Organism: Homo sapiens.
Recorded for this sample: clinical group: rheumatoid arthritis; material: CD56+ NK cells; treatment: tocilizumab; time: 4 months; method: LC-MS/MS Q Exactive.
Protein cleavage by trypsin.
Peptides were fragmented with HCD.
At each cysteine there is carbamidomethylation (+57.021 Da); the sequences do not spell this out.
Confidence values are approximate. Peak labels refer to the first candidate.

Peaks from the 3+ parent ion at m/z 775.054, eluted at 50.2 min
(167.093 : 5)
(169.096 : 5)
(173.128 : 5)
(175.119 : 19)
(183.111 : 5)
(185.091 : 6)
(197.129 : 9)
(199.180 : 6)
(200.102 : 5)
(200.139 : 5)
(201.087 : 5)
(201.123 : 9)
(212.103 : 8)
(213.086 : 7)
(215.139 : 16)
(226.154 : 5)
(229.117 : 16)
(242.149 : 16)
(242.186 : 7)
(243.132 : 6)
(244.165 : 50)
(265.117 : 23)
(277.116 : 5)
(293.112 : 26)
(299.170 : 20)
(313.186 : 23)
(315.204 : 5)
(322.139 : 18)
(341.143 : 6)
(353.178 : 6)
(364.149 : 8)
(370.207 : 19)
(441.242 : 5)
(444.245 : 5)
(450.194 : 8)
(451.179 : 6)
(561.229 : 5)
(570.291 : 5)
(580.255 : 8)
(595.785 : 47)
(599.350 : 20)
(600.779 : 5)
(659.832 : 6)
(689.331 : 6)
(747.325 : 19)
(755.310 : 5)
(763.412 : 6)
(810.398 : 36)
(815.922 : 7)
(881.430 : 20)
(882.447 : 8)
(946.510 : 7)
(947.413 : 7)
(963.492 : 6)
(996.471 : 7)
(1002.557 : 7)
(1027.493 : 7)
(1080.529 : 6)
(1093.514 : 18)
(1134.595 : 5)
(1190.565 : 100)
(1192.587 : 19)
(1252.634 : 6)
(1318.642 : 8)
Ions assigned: 169.096 = internal AP; 185.091 = internal PD-28; 200.102 = internal QA; 201.087 = internal EA; 213.086 = internal PD; 226.154 = y2-18; 242.149 = internal IQ; 242.186 = internal LK; 244.165 = y2; 265.117 = internal YE-28; 293.112 = internal YE; 299.170 = internal GIQ; 313.186 = internal IQA; 315.204 = y3; 322.139 = b3; 341.143 = internal DAPG; 364.149 = internal AYE; 370.207 = internal AGIQ; 444.245 = y4; 451.179 = b4; 561.229 = b6-18; 595.785 = y12^2; 659.832 = y13^2; 810.398 = y8; 815.922 = y16^2; 881.430 = y9; 882.447 = b18^2; 996.471 = y10; 1093.514 = y11; 1190.565 = y12; 1318.642 = y13
Best candidate: SAYEAGIQALKPPDAPGPDEAPK picked at isotope +1
Probability: 0.85
Alternative assignments: none found
Modifications: none
Molecular formula: C103H160N26O35
Intensity explained: 66%
From protein: Neurabin-2 (PPP1R9B, Q96SB3)
Residues: 21-43
Protein's organism: Homo sapiens